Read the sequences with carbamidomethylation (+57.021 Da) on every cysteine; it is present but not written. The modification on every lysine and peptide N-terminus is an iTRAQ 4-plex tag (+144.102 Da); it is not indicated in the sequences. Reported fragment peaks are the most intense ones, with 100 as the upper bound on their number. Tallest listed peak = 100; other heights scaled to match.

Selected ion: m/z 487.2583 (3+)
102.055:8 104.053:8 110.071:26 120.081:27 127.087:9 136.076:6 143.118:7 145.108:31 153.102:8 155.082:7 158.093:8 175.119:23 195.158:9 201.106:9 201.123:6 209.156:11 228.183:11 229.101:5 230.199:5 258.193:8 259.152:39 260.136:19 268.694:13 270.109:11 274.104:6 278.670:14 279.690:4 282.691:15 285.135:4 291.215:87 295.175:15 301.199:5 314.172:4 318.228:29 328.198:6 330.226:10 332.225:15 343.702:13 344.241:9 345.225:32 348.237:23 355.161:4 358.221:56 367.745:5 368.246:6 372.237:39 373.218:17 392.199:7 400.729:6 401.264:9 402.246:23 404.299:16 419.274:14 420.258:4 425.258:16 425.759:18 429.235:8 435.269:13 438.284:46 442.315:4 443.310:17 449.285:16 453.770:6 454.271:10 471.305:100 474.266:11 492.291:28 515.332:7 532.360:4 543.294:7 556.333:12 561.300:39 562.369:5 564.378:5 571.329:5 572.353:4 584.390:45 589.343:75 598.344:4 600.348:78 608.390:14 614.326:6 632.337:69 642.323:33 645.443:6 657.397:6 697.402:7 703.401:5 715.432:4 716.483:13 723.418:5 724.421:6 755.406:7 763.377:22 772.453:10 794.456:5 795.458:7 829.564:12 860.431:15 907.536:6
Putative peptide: NVIEPMASEGLR
Reliability: confident, 99%
Theoretical neutral mass: 1458.7622 Da; Precursor mass error: -6.3 ppm; Intensity explained: 36%; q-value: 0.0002; From protein: Plasma membrane calcium-transporting ATPase 4 (Atp2b4, Q6Q477); Protein positions: 626-637; Organism: Mus musculus; Measured neutral mass: 1458.753 Da; Order not fixed by the main ion series: G10-L11
What each peak is:
102.055 imm. E
104.053 imm. M
145.108 cleaved tag
158.093 y1-NH3
175.119 y1
259.152 b1
274.104 SEG internal
328.198 y3-NH3
330.226 a2
345.225 y3
358.221 b2
443.310 a3
471.305 b3
474.266 y4
543.294 y5-H2O
561.300 y5
572.353 a4
600.348 b4
614.326 y6-H2O
632.337 y6
697.402 b5
763.377 y7
860.431 y8

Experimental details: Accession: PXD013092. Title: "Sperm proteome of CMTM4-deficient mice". This sample is of Mus musculus origin. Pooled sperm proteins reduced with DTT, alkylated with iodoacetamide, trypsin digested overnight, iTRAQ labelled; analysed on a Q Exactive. Sample conditions: material: sperm; itraq mix: Cmtm4 knockout and wild type. Cleaved with trypsin. Data were collected on Q Exactive.